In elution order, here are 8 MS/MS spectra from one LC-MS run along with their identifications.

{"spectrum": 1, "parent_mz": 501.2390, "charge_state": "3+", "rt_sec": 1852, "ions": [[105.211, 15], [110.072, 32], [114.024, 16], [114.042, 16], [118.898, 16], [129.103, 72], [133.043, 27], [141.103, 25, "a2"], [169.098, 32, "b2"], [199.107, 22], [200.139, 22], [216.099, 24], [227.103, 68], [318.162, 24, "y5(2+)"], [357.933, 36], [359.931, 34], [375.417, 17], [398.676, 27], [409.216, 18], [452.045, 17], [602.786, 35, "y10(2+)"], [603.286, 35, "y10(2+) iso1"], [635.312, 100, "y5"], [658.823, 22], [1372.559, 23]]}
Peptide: APEPNKDDPEYAR (0.90)
Modified residues: none
Chemical formula: C64H96N18O24
Protein's organism: Nematostella vectensis

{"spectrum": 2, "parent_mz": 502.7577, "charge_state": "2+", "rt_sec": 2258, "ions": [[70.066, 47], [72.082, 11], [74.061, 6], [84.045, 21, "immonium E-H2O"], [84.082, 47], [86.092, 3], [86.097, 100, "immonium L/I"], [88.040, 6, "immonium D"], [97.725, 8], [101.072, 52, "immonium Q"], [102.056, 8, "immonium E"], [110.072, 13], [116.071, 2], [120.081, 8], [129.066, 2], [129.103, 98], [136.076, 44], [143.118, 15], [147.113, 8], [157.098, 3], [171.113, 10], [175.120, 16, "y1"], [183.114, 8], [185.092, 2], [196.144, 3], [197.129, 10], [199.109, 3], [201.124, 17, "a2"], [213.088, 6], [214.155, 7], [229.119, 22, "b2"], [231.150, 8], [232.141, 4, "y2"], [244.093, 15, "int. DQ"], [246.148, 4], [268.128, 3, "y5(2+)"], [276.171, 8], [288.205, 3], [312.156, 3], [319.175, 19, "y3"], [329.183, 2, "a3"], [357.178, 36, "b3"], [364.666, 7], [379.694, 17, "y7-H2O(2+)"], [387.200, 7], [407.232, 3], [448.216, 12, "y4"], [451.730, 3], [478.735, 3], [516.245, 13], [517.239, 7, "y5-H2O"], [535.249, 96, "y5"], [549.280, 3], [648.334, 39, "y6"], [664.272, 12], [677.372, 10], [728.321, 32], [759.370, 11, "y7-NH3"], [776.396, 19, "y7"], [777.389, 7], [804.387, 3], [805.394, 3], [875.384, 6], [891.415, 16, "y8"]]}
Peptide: LDQISESGR (0.99)
Modified residues: none
Chemical formula: C40H69N13O17
Protein's organism: Nematostella vectensis

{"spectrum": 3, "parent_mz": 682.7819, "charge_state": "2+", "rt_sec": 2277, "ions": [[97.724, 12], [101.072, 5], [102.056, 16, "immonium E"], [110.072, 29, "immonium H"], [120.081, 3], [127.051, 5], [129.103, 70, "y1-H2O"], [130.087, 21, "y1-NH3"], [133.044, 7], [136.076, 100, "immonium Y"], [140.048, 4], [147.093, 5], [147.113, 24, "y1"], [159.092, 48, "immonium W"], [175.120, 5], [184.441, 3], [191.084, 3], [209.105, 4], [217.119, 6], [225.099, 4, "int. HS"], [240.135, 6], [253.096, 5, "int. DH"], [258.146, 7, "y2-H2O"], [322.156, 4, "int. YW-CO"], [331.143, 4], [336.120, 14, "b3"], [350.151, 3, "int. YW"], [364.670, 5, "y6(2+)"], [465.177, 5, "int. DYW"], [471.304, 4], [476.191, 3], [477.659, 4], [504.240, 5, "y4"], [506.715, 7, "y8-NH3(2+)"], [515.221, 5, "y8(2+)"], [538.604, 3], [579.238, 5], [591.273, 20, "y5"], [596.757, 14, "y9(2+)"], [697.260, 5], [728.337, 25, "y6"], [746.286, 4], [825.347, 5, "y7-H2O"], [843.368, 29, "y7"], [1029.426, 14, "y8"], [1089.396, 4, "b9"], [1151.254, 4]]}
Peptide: GDYWDHSNNEK (0.99)
Modified residues: none
Chemical formula: C58H77N17O22
Protein's organism: Nematostella vectensis

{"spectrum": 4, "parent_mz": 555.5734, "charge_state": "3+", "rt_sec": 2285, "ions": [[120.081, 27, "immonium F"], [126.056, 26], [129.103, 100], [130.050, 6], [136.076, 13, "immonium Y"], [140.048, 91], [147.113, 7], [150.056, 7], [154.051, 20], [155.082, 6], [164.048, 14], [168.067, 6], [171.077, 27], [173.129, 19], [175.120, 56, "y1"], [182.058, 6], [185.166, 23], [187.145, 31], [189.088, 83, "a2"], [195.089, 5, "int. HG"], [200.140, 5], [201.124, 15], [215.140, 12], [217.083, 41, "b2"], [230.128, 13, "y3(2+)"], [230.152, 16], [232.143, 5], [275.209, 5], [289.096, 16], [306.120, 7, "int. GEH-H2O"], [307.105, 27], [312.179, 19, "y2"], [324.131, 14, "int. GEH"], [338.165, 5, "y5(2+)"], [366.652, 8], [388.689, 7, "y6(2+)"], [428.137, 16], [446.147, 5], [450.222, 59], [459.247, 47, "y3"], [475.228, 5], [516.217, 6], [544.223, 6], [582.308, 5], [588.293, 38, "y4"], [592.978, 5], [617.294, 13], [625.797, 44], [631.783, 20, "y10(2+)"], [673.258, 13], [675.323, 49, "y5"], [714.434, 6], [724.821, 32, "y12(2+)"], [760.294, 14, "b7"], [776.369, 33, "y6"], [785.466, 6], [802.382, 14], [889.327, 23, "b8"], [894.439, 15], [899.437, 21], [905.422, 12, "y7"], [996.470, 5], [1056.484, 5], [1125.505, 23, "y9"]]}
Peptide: SEGEHGYETSEFHR (0.99)
Modified residues: none
Chemical formula: C70H97N21O27
Protein's organism: Nematostella vectensis

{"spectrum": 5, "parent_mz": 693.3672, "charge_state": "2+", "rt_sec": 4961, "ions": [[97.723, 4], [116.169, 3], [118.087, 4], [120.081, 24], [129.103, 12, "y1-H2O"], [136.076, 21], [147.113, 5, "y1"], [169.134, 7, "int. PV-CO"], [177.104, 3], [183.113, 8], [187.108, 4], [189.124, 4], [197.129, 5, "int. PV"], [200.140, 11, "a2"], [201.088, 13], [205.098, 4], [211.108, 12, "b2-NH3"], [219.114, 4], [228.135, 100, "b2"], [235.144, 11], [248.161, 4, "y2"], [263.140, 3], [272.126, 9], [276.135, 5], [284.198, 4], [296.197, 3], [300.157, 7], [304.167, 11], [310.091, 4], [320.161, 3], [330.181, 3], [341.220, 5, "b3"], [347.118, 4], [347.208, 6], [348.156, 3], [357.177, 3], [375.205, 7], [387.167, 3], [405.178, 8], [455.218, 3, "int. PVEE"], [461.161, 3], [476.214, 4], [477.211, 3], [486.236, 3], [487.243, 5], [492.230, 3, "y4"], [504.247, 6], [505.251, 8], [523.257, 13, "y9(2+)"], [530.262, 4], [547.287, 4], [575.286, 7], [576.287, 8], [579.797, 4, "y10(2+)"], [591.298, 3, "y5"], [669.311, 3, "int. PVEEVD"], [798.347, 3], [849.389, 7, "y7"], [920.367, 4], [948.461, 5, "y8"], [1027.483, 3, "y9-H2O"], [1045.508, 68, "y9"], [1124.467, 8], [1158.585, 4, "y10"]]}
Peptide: LNIPVEEVDETK (0.99)
Modified residues: none
Chemical formula: C60H100N14O23
Protein's organism: Nematostella vectensis

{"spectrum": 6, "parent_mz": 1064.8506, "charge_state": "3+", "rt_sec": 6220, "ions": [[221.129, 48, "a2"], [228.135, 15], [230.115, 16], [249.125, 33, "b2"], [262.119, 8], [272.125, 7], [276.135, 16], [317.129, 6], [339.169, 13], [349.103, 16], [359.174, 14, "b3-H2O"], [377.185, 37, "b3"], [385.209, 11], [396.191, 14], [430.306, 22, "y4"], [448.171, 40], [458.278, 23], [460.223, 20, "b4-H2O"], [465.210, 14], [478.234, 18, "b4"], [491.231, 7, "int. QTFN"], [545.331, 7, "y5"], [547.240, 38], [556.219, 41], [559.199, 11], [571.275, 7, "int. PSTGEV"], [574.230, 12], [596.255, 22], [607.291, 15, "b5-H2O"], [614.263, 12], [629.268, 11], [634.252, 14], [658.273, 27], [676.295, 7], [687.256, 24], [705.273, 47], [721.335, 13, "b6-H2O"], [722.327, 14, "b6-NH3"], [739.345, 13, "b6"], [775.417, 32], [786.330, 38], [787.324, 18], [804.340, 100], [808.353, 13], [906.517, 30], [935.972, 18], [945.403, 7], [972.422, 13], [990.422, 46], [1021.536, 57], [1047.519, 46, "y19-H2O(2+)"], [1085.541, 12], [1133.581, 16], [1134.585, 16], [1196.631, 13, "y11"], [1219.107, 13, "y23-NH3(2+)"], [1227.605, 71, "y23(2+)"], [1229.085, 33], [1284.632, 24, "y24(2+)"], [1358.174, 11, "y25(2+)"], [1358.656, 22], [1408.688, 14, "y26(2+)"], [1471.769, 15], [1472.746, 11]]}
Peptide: TFQTFNPSTGEVIC(+57.02)DVAEGDKHDVDIAVK (0.90)
Modified residues: carbamidomethylation on C14
Chemical formula: C138H214N36O49S
Protein's organism: Nematostella vectensis

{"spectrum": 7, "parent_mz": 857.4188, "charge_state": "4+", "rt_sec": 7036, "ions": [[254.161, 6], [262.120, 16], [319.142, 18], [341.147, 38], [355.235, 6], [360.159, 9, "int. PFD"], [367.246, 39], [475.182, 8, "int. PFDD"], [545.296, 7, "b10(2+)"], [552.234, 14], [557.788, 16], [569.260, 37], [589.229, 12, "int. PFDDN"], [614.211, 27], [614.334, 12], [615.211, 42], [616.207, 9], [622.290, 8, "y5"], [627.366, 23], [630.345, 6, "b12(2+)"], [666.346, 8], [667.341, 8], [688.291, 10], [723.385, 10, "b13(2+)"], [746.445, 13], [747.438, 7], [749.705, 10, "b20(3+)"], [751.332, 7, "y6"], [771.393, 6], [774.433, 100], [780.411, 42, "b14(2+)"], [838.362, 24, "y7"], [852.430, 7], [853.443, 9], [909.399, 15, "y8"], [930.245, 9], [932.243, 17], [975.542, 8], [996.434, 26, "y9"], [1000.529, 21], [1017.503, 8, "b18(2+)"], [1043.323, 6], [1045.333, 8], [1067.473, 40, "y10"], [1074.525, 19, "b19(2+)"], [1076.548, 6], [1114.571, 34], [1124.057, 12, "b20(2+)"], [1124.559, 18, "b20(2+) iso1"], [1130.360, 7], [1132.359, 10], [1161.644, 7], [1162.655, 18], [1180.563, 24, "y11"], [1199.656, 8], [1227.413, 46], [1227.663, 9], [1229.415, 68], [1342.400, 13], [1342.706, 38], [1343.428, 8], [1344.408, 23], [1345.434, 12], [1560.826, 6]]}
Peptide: VNGHTRPVLDLGWNPFDDNVIASASEDC(+57.02)SIK (0.90)
Modified residues: carbamidomethylation on C28
Chemical formula: C148H228N42O50S
Protein's organism: Nematostella vectensis

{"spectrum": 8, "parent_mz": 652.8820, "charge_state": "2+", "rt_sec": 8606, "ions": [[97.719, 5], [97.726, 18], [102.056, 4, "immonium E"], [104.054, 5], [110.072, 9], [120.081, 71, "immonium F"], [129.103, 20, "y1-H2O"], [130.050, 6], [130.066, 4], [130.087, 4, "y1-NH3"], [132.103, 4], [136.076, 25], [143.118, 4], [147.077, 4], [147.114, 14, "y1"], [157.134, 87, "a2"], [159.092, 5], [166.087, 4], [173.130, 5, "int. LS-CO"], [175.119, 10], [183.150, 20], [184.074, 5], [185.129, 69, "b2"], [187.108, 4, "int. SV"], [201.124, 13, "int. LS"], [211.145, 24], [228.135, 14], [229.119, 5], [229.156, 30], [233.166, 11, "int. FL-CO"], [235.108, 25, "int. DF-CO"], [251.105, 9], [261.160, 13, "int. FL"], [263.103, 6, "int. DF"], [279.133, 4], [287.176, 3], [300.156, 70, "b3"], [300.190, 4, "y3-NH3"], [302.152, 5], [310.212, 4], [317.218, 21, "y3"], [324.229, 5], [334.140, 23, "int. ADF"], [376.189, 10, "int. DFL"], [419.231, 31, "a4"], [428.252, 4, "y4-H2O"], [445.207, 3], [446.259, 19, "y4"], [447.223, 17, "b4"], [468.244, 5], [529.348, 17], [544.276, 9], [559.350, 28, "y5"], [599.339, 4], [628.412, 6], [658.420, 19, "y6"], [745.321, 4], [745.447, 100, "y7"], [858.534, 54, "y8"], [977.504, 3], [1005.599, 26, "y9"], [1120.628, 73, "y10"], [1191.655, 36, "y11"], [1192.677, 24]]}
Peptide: IADFLSVLEGLK (0.99)
Modified residues: none
Chemical formula: C61H101N13O18
Protein's organism: Nematostella vectensis

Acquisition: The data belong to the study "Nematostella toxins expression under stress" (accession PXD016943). Sample from Nematostella vectensis. The study asks how abiotic stress affects venom (toxin) production in the sea anemone Nematostella vectensis from populations along a latitudinal cline. For proteomics, female polyps from a Massachusetts and a North Carolina population were exposed to a combined stress (heat, salinity, UV) or kept at control conditions, and their proteomes were compared by label-free quantification, with control and stress samples run in pairs and technical triplicates. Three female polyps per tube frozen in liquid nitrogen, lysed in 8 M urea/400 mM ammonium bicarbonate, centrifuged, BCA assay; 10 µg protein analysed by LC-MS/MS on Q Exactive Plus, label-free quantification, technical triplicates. Digestion was done with trypsin. Fragmented by HCD.